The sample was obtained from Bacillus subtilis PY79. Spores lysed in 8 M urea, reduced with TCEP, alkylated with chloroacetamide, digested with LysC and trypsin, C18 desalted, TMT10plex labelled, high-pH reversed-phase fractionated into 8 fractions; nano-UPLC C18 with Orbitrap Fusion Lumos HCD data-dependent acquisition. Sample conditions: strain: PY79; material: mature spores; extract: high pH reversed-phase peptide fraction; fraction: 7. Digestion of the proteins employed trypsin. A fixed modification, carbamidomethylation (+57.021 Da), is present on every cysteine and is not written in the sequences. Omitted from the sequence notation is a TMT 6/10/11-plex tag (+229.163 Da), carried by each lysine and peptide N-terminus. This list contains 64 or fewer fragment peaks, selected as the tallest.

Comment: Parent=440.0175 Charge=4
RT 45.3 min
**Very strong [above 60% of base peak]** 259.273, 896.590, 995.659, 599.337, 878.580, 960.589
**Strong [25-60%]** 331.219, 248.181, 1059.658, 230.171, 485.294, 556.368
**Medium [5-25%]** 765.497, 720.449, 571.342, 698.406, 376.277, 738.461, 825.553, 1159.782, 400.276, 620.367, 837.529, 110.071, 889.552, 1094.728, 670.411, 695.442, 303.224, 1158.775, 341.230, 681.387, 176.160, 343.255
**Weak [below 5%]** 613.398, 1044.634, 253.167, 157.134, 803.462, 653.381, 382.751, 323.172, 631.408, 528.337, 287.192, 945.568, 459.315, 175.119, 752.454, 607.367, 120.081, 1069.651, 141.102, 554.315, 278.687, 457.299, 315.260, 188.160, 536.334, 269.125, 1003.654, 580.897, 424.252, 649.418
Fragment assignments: y(1)+ at 376.277 | y(3)+ at 620.367 | y(5)+ at 889.552 | y(6)+ at 960.589 | y(7)+ at 1059.658 | b(1)+ at 331.219 | b(3)+ at 485.294 | b(4)+ at 599.337 | b(5)+ at 698.406 | y(2)-CH4SO+ at 459.315 | y(3)-CH4SO+ at 556.368 | y(5)-CH4SO+ at 825.553 | y(6)-CH4SO+ at 896.590 | y(7)-CH4SO+ at 995.659 | y(8)-CH4SO+ at 1094.728 | a(1)+ at 303.224 | a(2)+ at 400.276 | a(3)+ at 457.299 | a(4)+ at 571.342 | a(5)+ at 670.411 | int. PGN at 269.125 | int. ALR at 341.230 | intact tag at 230.171
Proposed peptide: TPGNVVALRPM(ox)K
How sure: very high, 99%
Other candidates: none close
Mods: oxidation on M11
Chemical formula: C72[13C]8H139N19[15N]2O20S
Calculated monoisotopic mass: 1756.0435 Da
Precursor error: -1.5 ppm
Explained intensity: 60%
Protein's organism: Bacillus subtilis